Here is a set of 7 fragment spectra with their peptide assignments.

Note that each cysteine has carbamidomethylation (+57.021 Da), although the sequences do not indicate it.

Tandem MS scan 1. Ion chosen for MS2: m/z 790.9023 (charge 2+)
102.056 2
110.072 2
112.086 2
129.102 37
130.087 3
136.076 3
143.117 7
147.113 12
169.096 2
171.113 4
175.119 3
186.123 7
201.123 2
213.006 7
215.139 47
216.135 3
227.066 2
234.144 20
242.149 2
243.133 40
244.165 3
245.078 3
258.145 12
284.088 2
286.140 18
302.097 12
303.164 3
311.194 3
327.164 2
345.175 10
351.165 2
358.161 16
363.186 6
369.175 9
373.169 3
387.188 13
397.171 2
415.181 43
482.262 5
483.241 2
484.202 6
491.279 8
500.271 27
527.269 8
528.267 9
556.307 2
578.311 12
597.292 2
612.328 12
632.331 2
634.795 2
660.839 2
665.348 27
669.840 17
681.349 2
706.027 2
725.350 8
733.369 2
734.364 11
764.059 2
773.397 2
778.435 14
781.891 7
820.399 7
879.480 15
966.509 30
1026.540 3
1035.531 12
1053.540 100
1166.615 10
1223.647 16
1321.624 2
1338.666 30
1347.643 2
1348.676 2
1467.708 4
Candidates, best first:
1. IEDGISSTLSSKESK (very high)
Modified residues: none
Elemental formula: C65H113N17O28
Monoisotopic mass: 1579.7941 Da
Error: -2.6 ppm
Share of listed intensity explained: 89%
Bonds covered: 14 of 14
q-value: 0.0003
From protein: Leucine zipper protein 1 (Luzp1, Q8R4U7)
Protein positions: 243-257
Taxon: Mus musculus
Peak annotations:
m/z 147.113: y1 +K
m/z 234.144: y2 +S
m/z 363.186: y3 +E
m/z 491.279: y4 +K
m/z 578.311: y5 +S
m/z 665.348: y6 +S
m/z 778.435: y7 +L
m/z 879.480: y8 +T
m/z 966.509: y9 +S
m/z 1053.540: y10 +S
m/z 527.269: y10++
m/z 1166.615: y11 +I
m/z 1223.647: y12 +G
m/z 612.328: y12++
m/z 1338.666: y13 +D
m/z 669.840: y13++
m/z 1467.708: y14 +E
m/z 734.364: y14++
m/z 243.133: b2 +IE
m/z 358.161: b3 +D
m/z 415.181: b4 +G
m/z 528.267: b5 +I
m/z 1347.643: b13
m/z 129.102: y1-H2O
m/z 130.087: y1-NH3
m/z 216.135: y2-H2O
m/z 345.175: y3-H2O
m/z 1035.531: y10-H2O
m/z 1321.624: y13-NH3
m/z 660.839: y13-H2O++
m/z 725.350: y14-H2O++
m/z 397.171: b4-H2O
m/z 597.292: b6-H2O
m/z 215.139: a2
m/z 387.188: a4
m/z 500.271: a5
m/z 781.891: p-H2O++
m/z 143.117: int. GI-CO
m/z 171.113: int. GI
m/z 201.123: int. IS
m/z 227.066: int. ED-H2O
m/z 245.078: int. ED
m/z 258.145: int. KE
m/z 284.088: int. EDG-H2O
m/z 286.140: int. DGI
m/z 302.097: int. EDG
m/z 303.164: int. SSK
m/z 373.169: int. DGIS
m/z 102.056: immonium E

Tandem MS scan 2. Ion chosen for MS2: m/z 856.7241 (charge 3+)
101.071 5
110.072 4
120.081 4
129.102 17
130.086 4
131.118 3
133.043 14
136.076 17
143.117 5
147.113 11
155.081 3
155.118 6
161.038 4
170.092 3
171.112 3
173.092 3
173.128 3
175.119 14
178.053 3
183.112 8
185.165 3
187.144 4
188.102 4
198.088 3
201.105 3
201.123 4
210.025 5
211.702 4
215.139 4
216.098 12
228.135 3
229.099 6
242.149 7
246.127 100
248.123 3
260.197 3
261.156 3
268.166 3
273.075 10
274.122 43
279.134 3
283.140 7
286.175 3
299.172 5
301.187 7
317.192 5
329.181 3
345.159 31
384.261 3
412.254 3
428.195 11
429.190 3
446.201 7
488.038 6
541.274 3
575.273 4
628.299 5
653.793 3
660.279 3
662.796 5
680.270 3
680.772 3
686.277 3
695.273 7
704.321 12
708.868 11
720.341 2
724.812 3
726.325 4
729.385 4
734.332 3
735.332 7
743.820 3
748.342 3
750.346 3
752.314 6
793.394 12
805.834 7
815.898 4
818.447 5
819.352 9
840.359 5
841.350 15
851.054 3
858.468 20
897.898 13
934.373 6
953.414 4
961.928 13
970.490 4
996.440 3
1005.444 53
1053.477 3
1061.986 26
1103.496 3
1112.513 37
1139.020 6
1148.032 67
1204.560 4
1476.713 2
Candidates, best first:
1. CLATLSQIAYQRNDDDEEEAAR (very high)
Modified residues: only the fixed ones
Elemental formula: C104H166N32O42S
Monoisotopic mass: 2567.1558 Da
Error: -2.1 ppm
Share of listed intensity explained: 69%
Bonds covered: 17 of 21
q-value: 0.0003
From protein: Caldesmon 1 (Cald1, D3Z6I7)
Protein positions: 12-33
Taxon: Mus musculus
Peak annotations:
m/z 175.119: y1 +R
m/z 317.192: y3 +AA
m/z 575.273: y5 +EE
m/z 704.321: y6 +E
m/z 819.352: y7 +D
m/z 934.373: y8 +D
m/z 660.279: y11++ +RND
m/z 805.834: y13++ +YQ
m/z 841.350: y14++ +A
m/z 897.898: y15++ +I
m/z 961.928: y16++ +Q
m/z 1005.444: y17++ +S
m/z 1112.513: y19++ +TL
m/z 1148.032: y20++ +A
m/z 1204.560: y21++ +L
m/z 274.122: b2 +CL
m/z 345.159: b3 +A
m/z 446.201: b4 +T
m/z 1061.986: b18++
m/z 279.134: y5-H2O++
m/z 953.414: y16-NH3++
m/z 996.440: y17-H2O++
m/z 1103.496: y19-H2O++
m/z 1139.020: y20-H2O++
m/z 428.195: b4-H2O
m/z 541.274: b5-H2O
m/z 1053.477: b18-NH3++
m/z 133.043: a1
m/z 246.127: a2
m/z 851.054: p-NH3+++
m/z 155.081: int. AT-H2O
m/z 173.092: int. AT
m/z 173.128: int. LS-CO
m/z 183.112: int. LS-H2O
m/z 187.144: int. TL-CO
m/z 188.102: int. SQ-CO
m/z 198.088: int. SQ-H2O
m/z 201.123: int. LS
m/z 215.139: int. TL
m/z 216.098: int. SQ
m/z 242.149: int. QI
m/z 268.166: int. LAT-H2O
m/z 286.175: int. LAT
m/z 329.181: int. LSQ
m/z 101.071: immonium Q
m/z 136.076: immonium Y

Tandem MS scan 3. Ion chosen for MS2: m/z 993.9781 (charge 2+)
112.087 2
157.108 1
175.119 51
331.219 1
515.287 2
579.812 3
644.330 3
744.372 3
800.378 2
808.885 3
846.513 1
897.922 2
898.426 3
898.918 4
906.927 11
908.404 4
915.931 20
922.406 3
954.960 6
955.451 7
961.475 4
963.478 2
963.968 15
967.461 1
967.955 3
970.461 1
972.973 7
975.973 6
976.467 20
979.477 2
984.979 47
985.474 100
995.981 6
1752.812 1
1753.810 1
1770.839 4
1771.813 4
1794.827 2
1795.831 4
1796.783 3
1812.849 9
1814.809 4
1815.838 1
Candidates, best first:
1. QLEEAEEEAQRANASRR (high)
Modified residues: none
Elemental formula: C78H131N29O32
Monoisotopic mass: 1985.9515 Da
Error: -5.0 ppm
Share of listed intensity explained: 66%
Bonds covered: 7 of 16
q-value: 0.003
From protein: Myosin-9 (Myh9, Q8VDD5)
Protein positions: 1878-1894
Taxon: Mus musculus
Peak annotations:
m/z 175.119: y1 +R
m/z 331.219: y2 +R
m/z 515.287: y9++
m/z 579.812: y10++ +E
m/z 644.330: y11++ +E
m/z 744.372: y13++ +AE
m/z 808.885: y14++ +E
m/z 1812.849: b16
m/z 906.927: b16++
m/z 157.108: y1-H2O
m/z 800.378: y14-NH3++
m/z 1794.827: b16-H2O
m/z 1795.831: b16-NH3
m/z 897.922: b16-H2O++
m/z 984.979: p-H2O++
m/z 985.474: p-NH3++
m/z 112.087: immonium R-NH3
m/z 898.426: b16-H2O++ isotope

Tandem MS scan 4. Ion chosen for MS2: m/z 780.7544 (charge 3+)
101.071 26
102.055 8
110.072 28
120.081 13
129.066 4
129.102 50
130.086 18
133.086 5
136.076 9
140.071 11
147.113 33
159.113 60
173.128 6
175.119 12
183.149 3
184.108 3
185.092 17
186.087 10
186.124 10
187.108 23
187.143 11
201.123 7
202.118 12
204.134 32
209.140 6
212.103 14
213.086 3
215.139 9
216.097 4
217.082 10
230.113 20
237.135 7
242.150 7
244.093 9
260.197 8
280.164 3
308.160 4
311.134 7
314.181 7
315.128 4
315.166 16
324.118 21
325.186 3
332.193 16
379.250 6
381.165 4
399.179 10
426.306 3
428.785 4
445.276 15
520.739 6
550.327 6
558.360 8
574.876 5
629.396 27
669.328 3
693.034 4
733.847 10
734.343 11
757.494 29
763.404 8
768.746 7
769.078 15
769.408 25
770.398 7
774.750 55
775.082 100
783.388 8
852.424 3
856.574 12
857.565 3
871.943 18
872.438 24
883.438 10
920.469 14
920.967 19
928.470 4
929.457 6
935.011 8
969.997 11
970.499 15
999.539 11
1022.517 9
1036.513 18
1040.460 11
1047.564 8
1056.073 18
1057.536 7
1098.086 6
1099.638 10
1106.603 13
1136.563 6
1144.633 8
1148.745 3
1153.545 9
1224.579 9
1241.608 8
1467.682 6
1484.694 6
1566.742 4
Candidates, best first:
1. QTLENERGELANEVKALLQGK (very high)
Modified residues: none
Elemental formula: C99H170N30O35
Monoisotopic mass: 2339.2445 Da
Error: -1.3 ppm
Share of listed intensity explained: 60%
Bonds covered: 13 of 20
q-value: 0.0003
From protein: Myosin-9 (Myh9, Q8VDD5)
Protein positions: 1220-1240
Taxon: Mus musculus
Peak annotations:
m/z 147.113: y1 +K
m/z 204.134: y2 +G
m/z 332.193: y3 +Q
m/z 445.276: y4 +L
m/z 558.360: y5 +L
m/z 629.396: y6 +A
m/z 757.494: y7 +K
m/z 379.250: y7++
m/z 428.785: y8++ +V
m/z 1099.638: y10 +NE
m/z 550.327: y10++
m/z 935.011: y17++
m/z 999.539: y18++ +E
m/z 1056.073: y19++ +L
m/z 1106.603: y20++ +T
m/z 230.113: b2 +QT
m/z 1241.608: b11
m/z 1484.694: b13 +NE
m/z 129.102: y1-H2O
m/z 130.086: y1-NH3
m/z 186.124: y2-H2O
m/z 187.108: y2-NH3
m/z 314.181: y3-H2O
m/z 315.166: y3-NH3
m/z 1047.564: y19-NH3++
m/z 1098.086: y20-NH3++
m/z 212.103: b2-H2O
m/z 213.086: b2-NH3
m/z 325.186: b3-H2O
m/z 1040.460: b9-NH3
m/z 520.739: b9-NH3++
m/z 1153.545: b10-NH3
m/z 1224.579: b11-NH3
m/z 669.328: b12-H2O++
m/z 1467.682: b13-NH3
m/z 733.847: b13-H2O++
m/z 734.343: b13-NH3++
m/z 1566.742: b14-NH3
m/z 783.388: b14-H2O++
m/z 883.438: b16-NH3++
m/z 101.071: a1
m/z 202.118: a2
m/z 774.750: p-H2O+++
m/z 775.082: p-NH3+++
m/z 186.087: int. AN
m/z 187.143: int. TL-CO
m/z 215.139: int. TL
m/z 216.097: int. EN-CO
m/z 242.150: int. LQ
m/z 244.093: int. EN
m/z 315.128: int. ANE
m/z 426.306: int. KALL
m/z 102.055: immonium E

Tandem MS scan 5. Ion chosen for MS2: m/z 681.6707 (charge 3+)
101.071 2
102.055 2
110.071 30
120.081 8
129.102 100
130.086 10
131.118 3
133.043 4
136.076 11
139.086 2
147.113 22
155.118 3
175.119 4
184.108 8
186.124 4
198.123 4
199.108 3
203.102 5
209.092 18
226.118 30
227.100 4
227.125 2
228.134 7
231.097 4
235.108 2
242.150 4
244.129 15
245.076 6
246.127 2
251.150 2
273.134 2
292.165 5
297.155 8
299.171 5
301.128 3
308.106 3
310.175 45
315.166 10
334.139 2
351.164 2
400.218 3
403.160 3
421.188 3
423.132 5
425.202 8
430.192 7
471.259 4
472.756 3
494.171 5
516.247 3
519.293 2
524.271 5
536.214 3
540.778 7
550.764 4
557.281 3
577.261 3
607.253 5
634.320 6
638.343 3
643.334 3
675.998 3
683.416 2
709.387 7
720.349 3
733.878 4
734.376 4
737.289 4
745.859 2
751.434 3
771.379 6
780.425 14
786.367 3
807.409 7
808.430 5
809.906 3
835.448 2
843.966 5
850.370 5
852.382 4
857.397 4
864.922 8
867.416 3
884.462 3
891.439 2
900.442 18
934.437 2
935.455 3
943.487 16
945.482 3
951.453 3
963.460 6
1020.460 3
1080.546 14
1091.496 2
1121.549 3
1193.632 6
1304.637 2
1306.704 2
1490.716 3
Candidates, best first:
1. DKADFCIIHYAGKVDYK (very high)
Modified residues: only the fixed ones
Elemental formula: C93H139N23O27S
Monoisotopic mass: 2041.9931 Da
Error: -1.4 ppm
Share of listed intensity explained: 72%
Bonds covered: 14 of 16
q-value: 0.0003
Peak annotations:
m/z 147.113: y1 +K
m/z 310.175: y2 +Y
m/z 425.202: y3 +D
m/z 524.271: y4 +V
m/z 709.387: y6 +GK
m/z 780.425: y7 +A
m/z 943.487: y8 +Y
m/z 1080.546: y9 +H
m/z 540.778: y9++
m/z 1193.632: y10 +I
m/z 1306.704: y11 +I
m/z 733.878: y12++ +C
m/z 807.409: y13++ +F
m/z 864.922: y14++ +D
m/z 900.442: y15++ +A
m/z 244.129: b2 +DK
m/z 315.166: b3 +A
m/z 430.192: b4 +D
m/z 577.261: b5 +F
m/z 737.289: b6 +C
m/z 850.370: b7 +I
m/z 963.460: b8 +I
m/z 550.764: b9++ +H
m/z 809.906: b14++
m/z 867.416: b15++ +D
m/z 129.102: y1-H2O
m/z 130.086: y1-NH3
m/z 292.165: y2-H2O
m/z 891.439: y15-H2O++
m/z 226.118: b2-H2O
m/z 227.100: b2-NH3
m/z 297.155: b3-H2O
m/z 675.998: p-NH3+++
m/z 186.124: int. GK
m/z 235.108: int. YA
m/z 251.150: int. IH
m/z 273.134: int. HY-CO
m/z 301.128: int. HY
m/z 308.106: int. FC
m/z 334.139: int. ADF
m/z 400.218: int. GKVD
m/z 421.188: int. FCI
m/z 423.132: int. DFC
m/z 494.171: int. ADFC
m/z 536.214: int. DFCI
m/z 110.071: immonium H
m/z 120.081: immonium F
m/z 133.043: immonium C(cam)
m/z 136.076: immonium Y
m/z 734.376: y12++ isotope

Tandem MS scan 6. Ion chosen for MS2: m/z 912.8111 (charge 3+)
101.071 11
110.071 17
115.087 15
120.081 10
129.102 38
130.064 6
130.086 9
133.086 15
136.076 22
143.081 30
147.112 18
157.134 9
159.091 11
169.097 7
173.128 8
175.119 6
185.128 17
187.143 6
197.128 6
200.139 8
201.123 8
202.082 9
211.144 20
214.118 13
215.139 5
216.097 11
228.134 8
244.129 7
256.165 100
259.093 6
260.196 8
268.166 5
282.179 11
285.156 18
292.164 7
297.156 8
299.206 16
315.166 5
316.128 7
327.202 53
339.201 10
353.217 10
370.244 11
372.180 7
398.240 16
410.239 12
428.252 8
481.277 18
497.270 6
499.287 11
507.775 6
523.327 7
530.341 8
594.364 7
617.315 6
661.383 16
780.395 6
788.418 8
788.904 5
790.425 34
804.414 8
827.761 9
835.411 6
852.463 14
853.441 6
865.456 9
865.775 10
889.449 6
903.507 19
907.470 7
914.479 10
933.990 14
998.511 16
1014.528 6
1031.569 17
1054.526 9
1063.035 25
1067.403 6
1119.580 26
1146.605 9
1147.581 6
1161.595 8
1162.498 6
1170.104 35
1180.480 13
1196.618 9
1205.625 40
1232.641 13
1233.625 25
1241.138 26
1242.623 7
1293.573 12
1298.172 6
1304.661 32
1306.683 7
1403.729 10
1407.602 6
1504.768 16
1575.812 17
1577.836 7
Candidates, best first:
1. AALAATLEEYKATVASDQIEMNRLK (very high)
Modified residues: none
Elemental formula: C118H198N32O40S
Monoisotopic mass: 2735.4164 Da
Error: -1.8 ppm
Share of listed intensity explained: 71%
Bonds covered: 22 of 24
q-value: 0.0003
From protein: Cytospin-A (Specc1l, Q2KN98)
Protein positions: 557-581
Taxon: Mus musculus
Peak annotations:
m/z 147.112: y1 +K
m/z 260.196: y2 +L
m/z 530.341: y4 +NR
m/z 661.383: y5 +M
m/z 790.425: y6 +E
m/z 903.507: y7 +I
m/z 1031.569: y8 +Q
m/z 1146.605: y9 +D
m/z 1233.625: y10 +S
m/z 617.315: y10++
m/z 1304.661: y11 +A
m/z 1403.729: y12 +V
m/z 1504.768: y13 +T
m/z 1575.812: y14 +A
m/z 788.418: y14++
m/z 852.463: y15++ +K
m/z 933.990: y16++ +Y
m/z 998.511: y17++ +E
m/z 1063.035: y18++ +E
m/z 1119.580: y19++ +L
m/z 1170.104: y20++ +T
m/z 1205.625: y21++ +A
m/z 1241.138: y22++ +A
m/z 827.761: y22+++
m/z 865.456: y23+++ +L
m/z 143.081: b2 +AA
m/z 256.165: b3 +L
m/z 327.202: b4 +A
m/z 398.240: b5 +A
m/z 499.287: b6 +T
m/z 1232.641: b12
m/z 853.441: b17++
m/z 129.102: y1-H2O
m/z 130.086: y1-NH3
m/z 200.139: y3-NH3++
m/z 1014.528: y8-NH3
m/z 507.775: y8-NH3++
m/z 1054.526: y18-NH3++
m/z 1196.618: y21-H2O++
m/z 481.277: b6-H2O
m/z 594.364: b7-H2O
m/z 115.087: a2
m/z 299.206: a4
m/z 370.244: a5
m/z 157.134: int. AL-CO
m/z 173.128: int. TV-CO
m/z 185.128: int. AL
m/z 187.143: int. TL-CO
m/z 197.128: int. TL-H2O
m/z 201.123: int. TV
m/z 215.139: int. TL
m/z 244.129: int. AAT
m/z 259.093: int. EE
m/z 292.164: int. YK
m/z 101.071: immonium Q
m/z 136.076: immonium Y

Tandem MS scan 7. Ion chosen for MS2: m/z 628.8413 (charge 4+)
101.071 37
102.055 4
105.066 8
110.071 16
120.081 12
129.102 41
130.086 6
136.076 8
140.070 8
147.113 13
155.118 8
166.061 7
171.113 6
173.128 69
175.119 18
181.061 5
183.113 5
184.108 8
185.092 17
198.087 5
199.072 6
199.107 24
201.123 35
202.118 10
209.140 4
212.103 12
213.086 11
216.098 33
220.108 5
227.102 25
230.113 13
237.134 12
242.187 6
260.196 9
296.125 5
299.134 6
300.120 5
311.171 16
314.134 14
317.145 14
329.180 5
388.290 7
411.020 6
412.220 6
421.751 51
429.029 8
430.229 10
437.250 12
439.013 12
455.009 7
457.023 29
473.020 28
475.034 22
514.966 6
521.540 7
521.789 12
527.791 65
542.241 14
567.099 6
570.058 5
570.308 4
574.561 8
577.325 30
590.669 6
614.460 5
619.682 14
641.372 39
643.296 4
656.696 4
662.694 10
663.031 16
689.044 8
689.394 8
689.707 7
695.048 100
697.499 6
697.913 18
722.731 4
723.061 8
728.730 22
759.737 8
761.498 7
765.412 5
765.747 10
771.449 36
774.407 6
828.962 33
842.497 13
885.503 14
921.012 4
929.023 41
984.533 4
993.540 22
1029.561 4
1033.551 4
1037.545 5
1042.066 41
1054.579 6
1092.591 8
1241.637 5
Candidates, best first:
1. LSQTPESLDFLKVPDQGVAGVRR (very high)
Modified residues: none
Elemental formula: C110H182N32O35
Monoisotopic mass: 2511.3445 Da
Error: -3.4 ppm
Share of listed intensity explained: 70%
Bonds covered: 14 of 22
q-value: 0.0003
From protein: Unconventional myosin-Ie (Myo1e, E9Q634)
Protein positions: 1007-1029
Taxon: Mus musculus
Peak annotations:
m/z 175.119: y1 +R
m/z 842.497: y8
m/z 421.751: y8++
m/z 1054.579: y10 +PD
m/z 527.791: y10++
m/z 577.325: y11++ +V
m/z 641.372: y12++ +K
m/z 697.913: y13++ +L
m/z 771.449: y14++ +F
m/z 828.962: y15++ +D
m/z 885.503: y16++ +L
m/z 590.669: y16+++
m/z 929.023: y17++ +S
m/z 619.682: y17+++
m/z 993.540: y18++ +E
m/z 662.694: y18+++
m/z 1042.066: y19++ +P
m/z 695.048: y19+++
m/z 1092.591: y20++ +T
m/z 728.730: y20+++
m/z 201.123: b2 +LS
m/z 329.180: b3 +Q
m/z 430.229: b4 +T
m/z 1037.545: y10-NH3
m/z 984.533: y18-H2O++
m/z 1033.551: y19-NH3++
m/z 183.113: b2-H2O
m/z 311.171: b3-H2O
m/z 412.220: b4-H2O
m/z 173.128: a2
m/z 171.113: int. VA
m/z 185.092: int. PD-CO
m/z 198.087: int. SQ-H2O
m/z 199.107: int. TP
m/z 202.118: int. QT-CO
m/z 212.103: int. QT-H2O
m/z 213.086: int. PD
m/z 216.098: int. SQ
m/z 227.102: int. PE
m/z 230.113: int. QT
m/z 242.187: int. LK
m/z 296.125: int. PES-H2O
m/z 299.134: int. SQT-H2O
m/z 314.134: int. PES
m/z 317.145: int. SQT
m/z 542.241: int. PESLD
m/z 101.071: immonium Q
m/z 102.055: immonium E
m/z 120.081: immonium F
m/z 663.031: y18+++ isotope

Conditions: Sampled organism(s): Mus musculus. Digest: trypsin. Instrument = Q Exactive.